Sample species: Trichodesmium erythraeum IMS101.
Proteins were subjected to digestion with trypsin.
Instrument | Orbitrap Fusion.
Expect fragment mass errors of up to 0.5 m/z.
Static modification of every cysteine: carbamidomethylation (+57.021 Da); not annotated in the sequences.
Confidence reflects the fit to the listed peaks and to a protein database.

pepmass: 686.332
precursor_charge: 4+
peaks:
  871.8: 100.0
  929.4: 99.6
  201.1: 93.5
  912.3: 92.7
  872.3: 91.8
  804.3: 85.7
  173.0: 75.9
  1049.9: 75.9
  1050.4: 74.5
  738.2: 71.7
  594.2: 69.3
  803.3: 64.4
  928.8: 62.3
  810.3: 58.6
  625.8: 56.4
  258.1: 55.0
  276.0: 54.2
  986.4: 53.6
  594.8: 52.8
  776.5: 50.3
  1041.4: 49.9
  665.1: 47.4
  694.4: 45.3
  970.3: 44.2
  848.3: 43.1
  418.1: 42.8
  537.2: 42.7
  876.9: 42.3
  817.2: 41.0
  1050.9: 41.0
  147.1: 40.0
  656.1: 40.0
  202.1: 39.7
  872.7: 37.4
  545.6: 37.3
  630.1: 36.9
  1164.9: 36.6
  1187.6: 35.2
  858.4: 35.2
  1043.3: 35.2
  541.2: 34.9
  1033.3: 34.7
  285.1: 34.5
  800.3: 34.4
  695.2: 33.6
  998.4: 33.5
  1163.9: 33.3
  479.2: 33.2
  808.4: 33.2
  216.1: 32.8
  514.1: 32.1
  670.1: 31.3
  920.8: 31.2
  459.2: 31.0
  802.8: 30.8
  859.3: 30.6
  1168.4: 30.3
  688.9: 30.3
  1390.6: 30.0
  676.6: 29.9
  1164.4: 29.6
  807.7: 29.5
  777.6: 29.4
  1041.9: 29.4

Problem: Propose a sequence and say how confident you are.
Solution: ISNTDIEINHSESDSLERPSLEEK (near certain)

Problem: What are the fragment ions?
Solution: 929.4 = y16 2+ | 201.1 = b2 | 872.3 = y15 2+ | 173.0 = a2 | 1049.9 = y18 2+ | 738.2 = y19 3+ | 803.3 = y14 2+ | 810.3 = y21 3+ | 276.0 = y2 | 776.5 = y20 3+ | 848.3 = y22 3+ | 147.1 = y1 | 1187.6 = y10 | 858.4 = y7 | 1163.9 = y20 2+ | 1041.9 = y18-NH3 2+

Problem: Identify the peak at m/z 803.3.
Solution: The signal at m/z 803.3 is annotated y14 2+: the last 14 residues (SESDSLERPSLEEK), charge 2+.

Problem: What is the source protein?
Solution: Transcription-repair-coupling factor (mfd, Q114Y2), residues 172 to 195.

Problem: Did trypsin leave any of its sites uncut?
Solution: None present.

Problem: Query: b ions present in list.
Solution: b2.